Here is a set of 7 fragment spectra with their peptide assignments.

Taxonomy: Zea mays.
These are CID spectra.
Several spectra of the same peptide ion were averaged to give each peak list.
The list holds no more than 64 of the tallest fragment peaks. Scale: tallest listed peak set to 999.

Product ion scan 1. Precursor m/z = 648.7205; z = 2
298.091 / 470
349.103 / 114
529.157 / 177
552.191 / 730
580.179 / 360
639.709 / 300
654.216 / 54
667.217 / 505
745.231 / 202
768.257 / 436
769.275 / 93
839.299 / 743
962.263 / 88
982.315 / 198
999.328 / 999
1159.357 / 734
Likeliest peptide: HC[+57.0215]C[+57.0215]ATN[+0.9840]GC[+57.0215]C[+57.0215]R
P(correct): 99%
Theoretical neutral mass: 1295.4264 Da; Share of listed intensity explained: 96%
What each peak is: 999.328: y(8)+; 839.299: y(7)+; 1159.357: y(9)+; 552.191: y(4)+; 667.217: y(5)+; 298.091: b(2)+; 768.257: y(6)+; 580.179: y(9)++; 639.709: prec-H2O++; 745.231: b(6)+; 982.315: y(8)-NH3+; 529.157: b(4)+; 962.263: b(8)+

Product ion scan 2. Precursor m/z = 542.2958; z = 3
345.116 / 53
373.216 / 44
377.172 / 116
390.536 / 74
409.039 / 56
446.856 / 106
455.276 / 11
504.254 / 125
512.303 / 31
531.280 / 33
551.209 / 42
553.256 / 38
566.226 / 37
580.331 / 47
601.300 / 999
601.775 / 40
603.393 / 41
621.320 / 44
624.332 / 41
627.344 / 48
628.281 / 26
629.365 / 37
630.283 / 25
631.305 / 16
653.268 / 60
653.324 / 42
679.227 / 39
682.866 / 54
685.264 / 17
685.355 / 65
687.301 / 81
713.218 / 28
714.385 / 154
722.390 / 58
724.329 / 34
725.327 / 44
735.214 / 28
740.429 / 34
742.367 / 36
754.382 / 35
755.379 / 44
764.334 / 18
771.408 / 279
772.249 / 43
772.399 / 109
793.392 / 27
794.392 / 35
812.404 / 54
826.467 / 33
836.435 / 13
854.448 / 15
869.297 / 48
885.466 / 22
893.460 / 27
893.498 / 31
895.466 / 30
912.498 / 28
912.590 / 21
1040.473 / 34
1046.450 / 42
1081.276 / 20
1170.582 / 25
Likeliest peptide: IEVIGNDLGLPMTPR
P(correct): 99%
Theoretical neutral mass: 1623.8654 Da; Share of listed intensity explained: 50%
What each peak is: 601.300: y(5)+; 771.408: y(7)+; 714.385: y(6)+; 504.254: y(4)+; 772.399: y(7)+ 13C; 682.866: y(13)-H2O++; 373.216: y(3)+; 754.382: y(7)-NH3+; 724.329: b(7)-NH3+; 826.467: a(8)+; 512.303: b(5)+; 893.460: b(9)-H2O+; 1170.582: y(11)+; 854.448: b(8)+; 836.435: b(8)-H2O+; 455.276: b(4)+

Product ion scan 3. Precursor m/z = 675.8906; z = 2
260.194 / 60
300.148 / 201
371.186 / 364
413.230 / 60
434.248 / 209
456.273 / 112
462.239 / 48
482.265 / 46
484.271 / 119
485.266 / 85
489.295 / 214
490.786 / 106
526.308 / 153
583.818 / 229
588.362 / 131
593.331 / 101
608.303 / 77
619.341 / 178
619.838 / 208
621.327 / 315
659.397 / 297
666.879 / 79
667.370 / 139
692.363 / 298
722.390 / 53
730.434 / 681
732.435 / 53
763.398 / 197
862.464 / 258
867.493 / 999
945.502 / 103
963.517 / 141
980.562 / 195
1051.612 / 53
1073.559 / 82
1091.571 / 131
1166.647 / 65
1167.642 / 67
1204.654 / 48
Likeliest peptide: LADAIHAAVTQLK
P(correct): 99%
Theoretical neutral mass: 1349.7667 Da; Share of listed intensity explained: 95%
What each peak is: 867.493: y(8)+; 730.434: y(7)+; 371.186: b(4)+; 621.327: b(6)+; 692.363: b(7)+; 659.397: y(6)+; 862.464: b(9)+; 583.818: y(11)++; 489.295: y(4)+; 434.248: y(8)++; 619.838: y(12)++ 13C; 300.148: b(3)+; 763.398: b(8)+; 980.562: y(9)+; 619.341: y(12)++; 526.308: y(10)++; 963.517: b(10)+; 667.370: prec-NH3++; 1091.571: b(11)+; 588.362: y(5)+; 484.271: b(5)+; 456.273: a(5)+; 490.786: y(9)++; 945.502: b(10)-H2O+; 593.331: a(6)+; 1073.559: b(11)-H2O+; 666.879: prec-H2O++; 1167.642: y(11)+ 13C; 1166.647: y(11)+; 260.194: y(2)+; 1051.612: y(10)+; 1204.654: b(12)+; 482.265: b(10)++

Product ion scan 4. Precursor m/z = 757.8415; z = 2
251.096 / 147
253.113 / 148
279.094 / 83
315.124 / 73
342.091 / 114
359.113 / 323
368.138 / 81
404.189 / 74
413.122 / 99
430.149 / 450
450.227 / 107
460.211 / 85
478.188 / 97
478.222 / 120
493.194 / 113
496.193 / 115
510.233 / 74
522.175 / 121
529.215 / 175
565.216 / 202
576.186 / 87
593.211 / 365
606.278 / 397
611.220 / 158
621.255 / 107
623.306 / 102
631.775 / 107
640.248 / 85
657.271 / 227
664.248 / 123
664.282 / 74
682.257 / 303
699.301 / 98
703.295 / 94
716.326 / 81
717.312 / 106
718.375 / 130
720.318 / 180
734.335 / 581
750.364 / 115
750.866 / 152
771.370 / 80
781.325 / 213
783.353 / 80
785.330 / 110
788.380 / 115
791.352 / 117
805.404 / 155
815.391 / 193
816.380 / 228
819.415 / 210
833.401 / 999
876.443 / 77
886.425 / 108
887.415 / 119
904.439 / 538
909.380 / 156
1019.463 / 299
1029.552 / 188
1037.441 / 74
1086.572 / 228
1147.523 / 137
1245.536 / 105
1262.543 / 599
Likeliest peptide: IGGSYQQVADQDYA
P(correct): 99%
Theoretical neutral mass: 1513.6685 Da; Share of listed intensity explained: 69%
What each peak is: 833.401: b(8)+; 1262.543: b(12)+; 734.335: b(7)+; 904.439: b(9)+; 430.149: int ADQD; 606.278: b(6)+; 593.211: y(5)-H2O+; 359.113: int DQD; 682.257: y(6)+; 1019.463: b(10)+; 816.380: b(8)-NH3+; 781.325: y(7)+; 815.391: b(8)-H2O+; 611.220: y(5)+; 909.380: y(8)+; 805.404: a(8)+; 253.113: y(2)+; 251.096: int SY; 1147.523: b(11)+; 664.248: y(6)-H2O+; 522.175: int DQDY; 478.222: b(5)+; 887.415: b(9)-NH3+; 496.193: y(4)+; 886.425: b(9)-H2O+; 450.227: a(5)+; 717.312: b(7)-NH3+; 478.188: y(4)-H2O+; 460.211: b(5)-H2O+; 279.094: int DY; 716.326: b(7)-H2O+; 368.138: y(3)+; 876.443: a(9)+; 1037.441: y(9)+; 315.124: int ADQ

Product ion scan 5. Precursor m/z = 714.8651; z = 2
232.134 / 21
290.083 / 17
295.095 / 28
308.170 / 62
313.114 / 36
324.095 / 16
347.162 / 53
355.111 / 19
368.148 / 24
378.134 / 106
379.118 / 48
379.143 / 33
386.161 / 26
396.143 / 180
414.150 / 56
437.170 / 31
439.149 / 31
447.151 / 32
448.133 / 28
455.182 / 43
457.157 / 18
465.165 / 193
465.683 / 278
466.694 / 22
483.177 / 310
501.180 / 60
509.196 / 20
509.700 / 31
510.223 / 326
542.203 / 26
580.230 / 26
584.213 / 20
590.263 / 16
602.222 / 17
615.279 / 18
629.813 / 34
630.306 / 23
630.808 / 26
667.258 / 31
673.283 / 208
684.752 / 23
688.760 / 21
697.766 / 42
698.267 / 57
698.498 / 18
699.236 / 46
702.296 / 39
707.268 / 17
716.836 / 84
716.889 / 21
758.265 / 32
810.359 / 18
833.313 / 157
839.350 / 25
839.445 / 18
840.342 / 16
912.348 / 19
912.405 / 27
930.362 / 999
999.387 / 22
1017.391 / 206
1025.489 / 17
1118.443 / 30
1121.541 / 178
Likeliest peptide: IGHPITGYGQETR
P(correct): 90%
Theoretical neutral mass: 1427.7157 Da; Share of listed intensity explained: 8%
What each peak is: 1121.541: y(10)+; 308.170: b(3)+; 629.813: y(11)++; 630.808: y(11)++ 13C2; 630.306: y(11)++ 13C; 839.445: b(8)+; 810.359: y(7)+; 590.263: y(5)+

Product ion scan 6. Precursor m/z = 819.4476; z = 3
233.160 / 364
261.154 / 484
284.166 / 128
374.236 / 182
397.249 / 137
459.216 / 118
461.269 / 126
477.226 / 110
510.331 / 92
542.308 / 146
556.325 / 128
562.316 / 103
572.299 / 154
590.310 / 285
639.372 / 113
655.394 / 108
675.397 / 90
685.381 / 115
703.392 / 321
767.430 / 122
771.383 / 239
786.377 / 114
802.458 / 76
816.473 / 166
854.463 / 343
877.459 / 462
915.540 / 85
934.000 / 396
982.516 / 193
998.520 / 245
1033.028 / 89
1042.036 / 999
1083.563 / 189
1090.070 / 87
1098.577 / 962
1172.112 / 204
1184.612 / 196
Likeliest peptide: IFISELLVDELTTQSQEIIHK
P(correct): 99%
Theoretical neutral mass: 2455.3210 Da; Share of listed intensity explained: 92%
What each peak is: 1042.036: y(18)++; 1098.577: y(19)++; 261.154: b(2)+; 877.459: y(15)++; 934.000: y(16)++; 233.160: a(2)+; 854.463: y(7)+; 703.392: b(6)+; 590.310: b(5)+; 998.520: y(17)++; 771.383: y(13)++; 1172.112: y(20)++; 1184.612: y(10)+; 982.516: y(8)+; 1083.563: y(9)+; 374.236: b(3)+; 816.473: b(7)+; 572.299: b(5)-H2O+; 397.249: y(3)+; 284.166: y(2)+; 461.269: b(4)+; 767.430: y(6)+; 685.381: b(6)-H2O+; 639.372: y(5)+; 477.226: int FISE; 562.316: a(5)+; 510.331: y(4)+; 675.397: a(6)+; 1033.028: y(18)-H2O++; 1090.070: y(19)-NH3++; 915.540: b(8)+

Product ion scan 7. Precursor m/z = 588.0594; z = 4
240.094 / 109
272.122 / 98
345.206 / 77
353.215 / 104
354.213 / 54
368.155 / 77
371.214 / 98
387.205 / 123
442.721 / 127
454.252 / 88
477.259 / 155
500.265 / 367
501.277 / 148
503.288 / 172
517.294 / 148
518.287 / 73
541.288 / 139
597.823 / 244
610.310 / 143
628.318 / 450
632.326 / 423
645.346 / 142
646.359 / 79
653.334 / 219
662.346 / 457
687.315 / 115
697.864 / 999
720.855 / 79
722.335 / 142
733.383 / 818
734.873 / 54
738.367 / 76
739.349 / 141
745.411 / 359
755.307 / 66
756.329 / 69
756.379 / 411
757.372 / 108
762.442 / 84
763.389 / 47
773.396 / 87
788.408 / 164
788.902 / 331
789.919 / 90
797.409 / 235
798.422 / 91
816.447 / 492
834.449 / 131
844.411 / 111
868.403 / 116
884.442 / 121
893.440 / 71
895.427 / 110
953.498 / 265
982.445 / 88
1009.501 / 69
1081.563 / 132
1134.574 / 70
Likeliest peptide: KLEEQQQAAELQHAIELQSR
P(correct): 99%
Theoretical neutral mass: 2348.2084 Da; Share of listed intensity explained: 75%
What each peak is: 697.864: y(12)++; 733.383: y(13)++; 816.447: y(7)+; 662.346: y(11)++; 628.318: b(5)+; 632.326: y(5)+; 756.379: b(6)+; 500.265: b(4)+; 745.411: y(6)+; 788.902: y(14)-NH3++; 953.498: y(8)+; 597.823: y(10)++; 797.409: y(14)++; 653.334: y(11)-H2O++; 503.288: y(4)+; 788.408: y(14)-H2O++; 477.259: y(8)++; 501.277: b(4)+ 13C; 610.310: b(5)-H2O+; 739.349: b(6)-NH3+; 541.288: y(9)++; 1081.563: y(9)+; 442.721: b(7)++; 884.442: b(7)+; 757.372: b(6)+ 13C; 353.215: b(3)-H2O+; 272.122: int AAE; 738.367: b(6)-H2O+; 354.213: b(3)-H2O+ 13C